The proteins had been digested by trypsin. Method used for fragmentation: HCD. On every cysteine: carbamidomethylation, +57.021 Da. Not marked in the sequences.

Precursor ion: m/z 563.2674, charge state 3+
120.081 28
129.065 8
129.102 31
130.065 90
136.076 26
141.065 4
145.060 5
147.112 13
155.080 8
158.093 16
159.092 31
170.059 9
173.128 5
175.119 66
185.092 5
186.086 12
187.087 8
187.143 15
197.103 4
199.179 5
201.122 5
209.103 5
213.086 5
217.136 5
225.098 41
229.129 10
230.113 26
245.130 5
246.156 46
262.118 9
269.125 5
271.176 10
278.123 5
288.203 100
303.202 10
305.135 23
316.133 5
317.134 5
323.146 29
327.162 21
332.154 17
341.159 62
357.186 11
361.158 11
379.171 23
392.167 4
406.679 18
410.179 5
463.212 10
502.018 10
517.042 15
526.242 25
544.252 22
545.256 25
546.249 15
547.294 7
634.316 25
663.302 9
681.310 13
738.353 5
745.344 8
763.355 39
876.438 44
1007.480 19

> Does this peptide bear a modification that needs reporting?
No.

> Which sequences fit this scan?
HSFATHMLESSGDLR
Confidence: very high, 99%

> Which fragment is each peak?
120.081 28 F immonium
129.065 8 none
129.102 31 none
130.065 90 none
136.076 26 none
141.065 4 none
145.060 5 internal SG
147.112 13 none
155.080 8 none
158.093 16 y1-NH3
159.092 31 none
170.059 9 none
173.128 5 none
175.119 66 y1
185.092 5 none
186.086 12 none
187.087 8 none
187.143 15 none
197.103 4 a2
199.179 5 none
201.122 5 none
209.103 5 none
213.086 5 none
217.136 5 internal ML-CO
225.098 41 b2
229.129 10 none
230.113 26 none
245.130 5 internal ML
246.156 46 none
262.118 9 none
269.125 5 none
271.176 10 y2-NH3
278.123 5 none
288.203 100 y2
303.202 10 none
305.135 23 none
316.133 5 none
317.134 5 none
323.146 29 none
327.162 21 none
332.154 17 b6-H2O^2+
341.159 62 b6^2+
357.186 11 none
361.158 11 none
379.171 23 none
392.167 4 none
406.679 18 b7^2+
410.179 5 none
463.212 10 none
502.018 10 none
517.042 15 none
526.242 25 b5-H2O
544.252 22 b5
545.256 25 none
546.249 15 none
547.294 7 none
634.316 25 y6
663.302 9 b6-H2O
681.310 13 b6
738.353 5 none
745.344 8 y7-H2O
763.355 39 y7
876.438 44 y8
1007.480 19 y9

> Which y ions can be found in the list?
y1, y2, y6, y7, y8 and y9.

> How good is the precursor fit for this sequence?
With a calculated m/z of 563.2667, the error comes to +1.2 ppm.